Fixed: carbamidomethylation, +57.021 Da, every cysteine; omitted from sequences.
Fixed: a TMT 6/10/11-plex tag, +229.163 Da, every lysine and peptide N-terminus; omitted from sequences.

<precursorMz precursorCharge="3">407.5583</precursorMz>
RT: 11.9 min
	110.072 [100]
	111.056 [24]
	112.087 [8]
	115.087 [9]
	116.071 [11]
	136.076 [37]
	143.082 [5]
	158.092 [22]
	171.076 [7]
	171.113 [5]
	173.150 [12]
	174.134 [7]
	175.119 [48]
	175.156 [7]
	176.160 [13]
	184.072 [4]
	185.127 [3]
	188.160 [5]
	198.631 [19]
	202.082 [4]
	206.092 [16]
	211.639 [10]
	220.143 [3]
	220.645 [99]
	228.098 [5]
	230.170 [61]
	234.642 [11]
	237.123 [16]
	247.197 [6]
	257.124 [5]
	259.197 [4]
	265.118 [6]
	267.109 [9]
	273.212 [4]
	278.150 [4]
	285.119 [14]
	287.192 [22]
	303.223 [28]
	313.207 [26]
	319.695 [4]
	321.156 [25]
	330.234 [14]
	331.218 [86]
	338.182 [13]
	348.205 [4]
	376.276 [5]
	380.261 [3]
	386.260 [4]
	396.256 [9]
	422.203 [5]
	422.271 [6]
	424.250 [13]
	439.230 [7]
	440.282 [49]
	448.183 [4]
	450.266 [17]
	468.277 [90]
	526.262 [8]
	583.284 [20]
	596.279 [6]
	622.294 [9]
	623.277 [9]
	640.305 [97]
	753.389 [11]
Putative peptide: THLGGSTYR (0.99)
PTMs: only the fixed ones
Chemical formula: C50[13C]4H86N15[15N]O16
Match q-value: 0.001
Protein: Acyl-CoA dehydrogenase family member 10 (ACAD10, Q6JQN1)
Protein positions: 35-43
Specificity: one end was not made by the enzyme
Order taken from the database: none
Fragment matches:
mz,ion
175.12,y1
338.18,y2
439.23,y3
526.26,y4
583.28,y5
640.31,y6
753.39,y7
331.22,b1
468.28,b2
234.64,b2^2
319.70,b4^2
348.21,b5^2
158.09,y1-17
321.16,y2-17
422.20,y3-17
622.29,y6-18
623.28,y6-17
450.27,b2-18
303.22,a1
440.28,a2
171.11,internal LG
184.07,internal GGS-18
202.08,internal GGS
237.12,internal TY-28
265.12,internal TY
110.07,imm. H
112.09,imm. R-17
136.08,imm. Y
230.17,cleaved tag

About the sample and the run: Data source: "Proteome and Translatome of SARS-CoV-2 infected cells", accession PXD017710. Taxonomy: Homo sapiens. Cleaved with trypsin. Instrument: Q Exactive HF (fragmentation by HCD).